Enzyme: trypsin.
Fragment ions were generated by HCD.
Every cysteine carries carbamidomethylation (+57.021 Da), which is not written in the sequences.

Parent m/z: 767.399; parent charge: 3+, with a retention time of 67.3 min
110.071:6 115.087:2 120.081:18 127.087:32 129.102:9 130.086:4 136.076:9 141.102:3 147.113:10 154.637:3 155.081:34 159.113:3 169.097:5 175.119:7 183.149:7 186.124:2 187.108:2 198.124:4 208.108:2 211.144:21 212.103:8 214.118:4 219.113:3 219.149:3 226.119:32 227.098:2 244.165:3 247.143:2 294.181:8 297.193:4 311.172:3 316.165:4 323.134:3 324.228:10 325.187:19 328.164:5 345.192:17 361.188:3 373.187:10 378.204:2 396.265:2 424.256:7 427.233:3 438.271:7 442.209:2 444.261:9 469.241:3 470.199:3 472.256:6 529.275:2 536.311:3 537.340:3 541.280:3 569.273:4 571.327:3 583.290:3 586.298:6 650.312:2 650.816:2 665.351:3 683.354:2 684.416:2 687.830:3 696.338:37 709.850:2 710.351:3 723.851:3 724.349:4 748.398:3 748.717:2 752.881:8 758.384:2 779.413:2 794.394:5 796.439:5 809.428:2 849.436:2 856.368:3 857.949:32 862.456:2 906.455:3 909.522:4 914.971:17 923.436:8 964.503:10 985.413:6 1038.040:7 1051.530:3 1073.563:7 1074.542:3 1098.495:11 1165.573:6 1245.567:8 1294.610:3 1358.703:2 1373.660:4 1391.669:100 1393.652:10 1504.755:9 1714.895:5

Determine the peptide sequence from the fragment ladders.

The neutral mass of the precursor (m/z 767.399, 3+) is 2299.175 Da.

Beginning at water plus a proton (19.018), read the y ions from the C-terminus:
y1 147.113: +128.095 = K
y2 294.181: +147.068 = F
y4 536.311: +242.130 = maybe E + L/I, or K + N; order not shown
y5 665.351: +129.040 = E
y6 794.394: +129.043 = E
y7 923.436: +129.042 = E
y8 1051.530: +128.094 = K
y9 1165.573: +114.043 = N
y10 1294.610: +129.037 = E
y11 1391.669: +97.059 = P
y12 1504.755: +113.086 = L/I
y14 1714.895: +210.140 = maybe L/I + P; order not shown
MH+ exceeds the last y ion by 585.29, corresponding to residues not identified by this step

Start at 1.007 (a proton) and follow the b series from the N-terminus:
b2 155.081: +154.074 = maybe G + P; order not shown
b3 226.119: +71.038 = A
b4 373.187: +147.068 = F
b5 472.256: +99.069 = V
b6 586.298: +114.042 = N
b7 683.354: +97.056 = P
b8 796.439: +113.085 = L/I
b9 909.522: +113.083 = L/I

Sequence with mass gaps: {154.074}AFVNPLLPENKEEE{242.130}FK. I and L are not distinguished.

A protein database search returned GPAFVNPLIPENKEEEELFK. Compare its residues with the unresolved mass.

Gap 154.074 -> GP (154.074)
Gap 242.130 -> EL (242.127)
Peptide mass: 2299.174 Da (calculated).

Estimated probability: 0.99
Peak identities: {"y1": 147.11, "y2": 294.18, "y4": 536.31, "y5": 665.35, "y6": 794.39, "y7": 923.44, "y8": 1051.53, "y9": 1165.57, "y9++": 583.29, "y10": 1294.61, "y11": 1391.67, "y11++": 696.34, "y12": 1504.76, "y12++": 752.88, "y13++": 809.43, "y14": 1714.90, "y14++": 857.95, "y15++": 914.97, "y16++": 964.50, "y17++": 1038.04, "y18++": 1073.56, "b2": 155.08, "b3": 226.12, "b4": 373.19, "b5": 472.26, "b6": 586.30, "b7": 683.35, "b8": 796.44, "b9": 909.52, "y1-H2O": 129.10, "y1-NH3": 130.09, "y11-H2O": 1373.66, "y11-NH3++": 687.83, "y14-NH3++": 849.44, "y15-NH3++": 906.46, "b3-H2O": 208.11, "b6-NH3": 569.27, "b8-NH3": 779.41, "a2": 127.09, "a3": 198.12, "a4": 345.19, "a5": 444.26, "internal PA-CO": 141.10, "internal PA": 169.10, "internal PL-CO": 183.15, "internal VN-CO": 186.12, "internal PL": 211.14, "internal NP": 212.10, "internal VN": 214.12, "internal AF": 219.11, "internal FV-CO": 219.15, "internal FV": 247.14, "internal VNP": 311.17, "internal PAF": 316.17, "internal PLI": 324.23, "internal NPL": 325.19, "internal FVN": 361.19, "internal VNPL": 424.26, "internal NPLI": 438.27, "internal PENK": 469.24, "internal PAFVN": 529.28, "immonium F": 120.08}